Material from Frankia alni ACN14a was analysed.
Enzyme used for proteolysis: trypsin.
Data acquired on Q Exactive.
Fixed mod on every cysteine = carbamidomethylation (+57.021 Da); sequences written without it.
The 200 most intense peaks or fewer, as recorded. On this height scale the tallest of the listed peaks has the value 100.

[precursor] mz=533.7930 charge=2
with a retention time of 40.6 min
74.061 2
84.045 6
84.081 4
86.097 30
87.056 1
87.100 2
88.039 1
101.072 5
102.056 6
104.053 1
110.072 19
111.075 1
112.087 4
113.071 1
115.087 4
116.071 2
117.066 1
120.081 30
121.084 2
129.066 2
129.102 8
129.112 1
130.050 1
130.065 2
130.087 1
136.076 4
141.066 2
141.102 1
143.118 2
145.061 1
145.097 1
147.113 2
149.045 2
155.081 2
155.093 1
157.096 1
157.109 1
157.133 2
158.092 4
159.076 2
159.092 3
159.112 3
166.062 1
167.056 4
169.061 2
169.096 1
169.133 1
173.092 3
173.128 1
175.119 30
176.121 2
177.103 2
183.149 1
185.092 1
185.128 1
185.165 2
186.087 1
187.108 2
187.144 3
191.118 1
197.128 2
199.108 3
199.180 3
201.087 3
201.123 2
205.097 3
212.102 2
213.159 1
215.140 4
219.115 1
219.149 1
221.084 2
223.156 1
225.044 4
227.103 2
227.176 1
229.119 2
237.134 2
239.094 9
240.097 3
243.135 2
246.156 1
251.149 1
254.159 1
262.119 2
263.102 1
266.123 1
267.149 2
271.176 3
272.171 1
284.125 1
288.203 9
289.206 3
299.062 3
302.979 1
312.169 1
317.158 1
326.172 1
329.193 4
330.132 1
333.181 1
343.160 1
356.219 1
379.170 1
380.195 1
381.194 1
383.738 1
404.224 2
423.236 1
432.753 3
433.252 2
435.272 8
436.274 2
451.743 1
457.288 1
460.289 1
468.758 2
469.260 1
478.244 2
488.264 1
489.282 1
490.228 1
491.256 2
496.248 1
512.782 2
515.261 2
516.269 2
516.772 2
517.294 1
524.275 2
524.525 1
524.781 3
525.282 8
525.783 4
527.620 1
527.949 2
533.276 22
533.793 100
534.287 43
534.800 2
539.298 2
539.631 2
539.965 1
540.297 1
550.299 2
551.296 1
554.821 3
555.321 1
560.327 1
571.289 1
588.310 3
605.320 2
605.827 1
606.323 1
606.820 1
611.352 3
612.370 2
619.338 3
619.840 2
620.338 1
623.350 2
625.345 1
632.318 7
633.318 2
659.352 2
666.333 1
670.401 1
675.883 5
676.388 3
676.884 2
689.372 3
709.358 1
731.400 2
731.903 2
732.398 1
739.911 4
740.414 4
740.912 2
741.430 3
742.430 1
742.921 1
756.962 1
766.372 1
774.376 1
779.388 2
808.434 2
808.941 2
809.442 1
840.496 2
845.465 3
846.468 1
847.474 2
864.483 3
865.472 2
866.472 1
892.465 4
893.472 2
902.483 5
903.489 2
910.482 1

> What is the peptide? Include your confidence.
FGGVRDFLR (confidence 0.99)

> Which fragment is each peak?
175.119 y1 | 288.203 y2 | 435.272 y3 | 550.299 y4 | 205.097 b2 | 262.119 b3 | 517.294 b5 | 632.318 b6 | 779.388 b7 | 892.465 b8 | 157.109 y1-H2O | 158.092 y1-NH3 | 271.176 y2-NH3 | 689.372 y5-NH3 | 845.465 y7-NH3 | 423.236 y7-NH3++ | 902.483 y8-NH3 | 451.743 y8-NH3++ | 381.194 b7-H2O++ | 177.103 a2 | 525.282 precursor-NH3++ | 533.793 precursor++ | 129.102 int GV-CO | 157.096 int GV | 263.102 int DF | 86.097 Imm-L/I | 88.039 Imm-D | 112.087 Imm-R-NH3 | 120.081 Imm-F | 129.112 Imm-R | 87.100 Imm-L/I M+1 | 121.084 Imm-F M+1 | 176.121 y1 M+1 | 289.206 y2 M+1 | 436.274 y3 M+1 | 525.783 precursor-NH3++ M+1 | 633.318 b6 M+1 | 846.468 y7-NH3 M+1 | 893.472 b8 M+1 | 903.489 y8-NH3 M+1